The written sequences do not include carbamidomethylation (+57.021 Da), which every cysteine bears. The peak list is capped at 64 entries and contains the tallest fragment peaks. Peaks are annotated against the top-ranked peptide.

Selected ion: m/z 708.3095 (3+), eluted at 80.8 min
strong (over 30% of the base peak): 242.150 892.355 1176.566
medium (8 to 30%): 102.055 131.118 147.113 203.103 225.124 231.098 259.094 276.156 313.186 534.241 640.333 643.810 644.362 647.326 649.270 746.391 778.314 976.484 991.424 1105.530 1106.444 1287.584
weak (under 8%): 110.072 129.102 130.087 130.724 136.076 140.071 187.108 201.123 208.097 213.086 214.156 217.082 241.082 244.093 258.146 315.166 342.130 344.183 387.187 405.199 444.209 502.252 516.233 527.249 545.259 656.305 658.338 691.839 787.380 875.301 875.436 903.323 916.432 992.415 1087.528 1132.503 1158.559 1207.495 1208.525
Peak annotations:
102.055,imm E
129.102,y1-H2O
130.087,y1-NH3
147.113,y1
203.103,y3^2+
213.086,b2-H2O
231.098,b2
258.146,y2-H2O
276.156,y2
315.166,int(INS)
344.183,b3
387.187,y3-H2O
405.199,y3
444.209,int(EINS)
516.233,y4-H2O
527.249,b5-H2O
534.241,y4
545.259,b5
640.333,b6-H2O
649.270,y5
658.338,b6
778.314,y6
787.380,b7
892.355,y7
916.432,b8
991.424,y8
1106.444,y9
1132.503,b10
1207.495,y10
Top hit: TEINSLEETDVNEDEEEK (prob. 99%)
Mods: none | Molecular formula: C85H135N21O42 | Calculated monoisotopic mass: 2121.9073 Da | Precursor error: -0.3 ppm | Bond coverage: 15 of 17 | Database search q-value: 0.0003

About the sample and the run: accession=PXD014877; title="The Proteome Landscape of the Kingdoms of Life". A survey of the proteomes of about 100 taxonomically diverse organisms from all kingdoms of life (bacteria, archaea, protists, fungi, plants, animals), measured with one standardized workflow using a microstructured chromatography column. Eukaryotic digests were split into 8 high-pH reversed-phase fractions, while prokaryotes were measured as single runs. The data are used to compare proteome composition across species and to train peptide property prediction. Experimental condition: organism: Gallus gallus; fraction: high-pH fraction 7. The protease used was trypsin. The fragmentation method was HCD, and the measurements were made on Q Exactive.